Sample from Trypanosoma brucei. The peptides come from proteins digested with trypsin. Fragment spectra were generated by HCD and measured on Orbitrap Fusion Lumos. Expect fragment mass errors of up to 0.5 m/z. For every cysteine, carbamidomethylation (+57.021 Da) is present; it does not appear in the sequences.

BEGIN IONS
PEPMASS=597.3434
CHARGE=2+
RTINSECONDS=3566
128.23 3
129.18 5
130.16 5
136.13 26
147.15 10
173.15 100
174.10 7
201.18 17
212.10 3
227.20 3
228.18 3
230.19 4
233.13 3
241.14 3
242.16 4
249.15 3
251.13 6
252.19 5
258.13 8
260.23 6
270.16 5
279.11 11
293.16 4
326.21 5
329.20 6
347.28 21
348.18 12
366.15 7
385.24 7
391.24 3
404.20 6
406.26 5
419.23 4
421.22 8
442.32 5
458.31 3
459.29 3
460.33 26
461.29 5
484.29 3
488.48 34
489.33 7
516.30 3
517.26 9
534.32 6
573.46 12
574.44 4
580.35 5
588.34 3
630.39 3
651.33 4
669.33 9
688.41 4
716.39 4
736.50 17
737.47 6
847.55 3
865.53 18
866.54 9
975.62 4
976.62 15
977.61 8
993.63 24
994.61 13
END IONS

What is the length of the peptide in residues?
It has 10 residues.

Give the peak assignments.
147.15 = y1+ +K, 260.23 = y2+ +L, 347.28 = y3+ +S, 460.33 = y4+ +L, 573.46 = y5+ +I, 736.50 = y6+ +Y, 865.53 = y7+ +E, 993.63 = y8+ +Q, 201.18 = b2+ +SI, 329.20 = b3+ +Q, 458.31 = b4+ +E, 129.18 = y1-H2O+, 242.16 = y2-H2O+, 442.32 = y4-H2O+, 975.62 = y8-H2O+, 976.62 = y8-NH3+, 488.48 = y8-H2O++, 716.39 = b6-H2O+, 173.15 = a2+, 588.34 = parent-H2O++, 136.13 = immonium Y, 461.29 = y4+ isotope, 574.44 = y5+ isotope, 737.47 = y6+ isotope, 866.54 = y7+ isotope, 977.61 = y8-NH3+ isotope, 994.61 = y8+ isotope

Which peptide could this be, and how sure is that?
SIQEYILSLK (confidence 99%)

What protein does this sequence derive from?
Uncharacterized protein (Tb03.25B21.124, Q57XJ6), residues 181 to 190.

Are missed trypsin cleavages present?
There are none.

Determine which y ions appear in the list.
y1, y2, y3, y4, y5, y6, y7 and y8.

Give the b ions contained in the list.
b2, b3 and b4.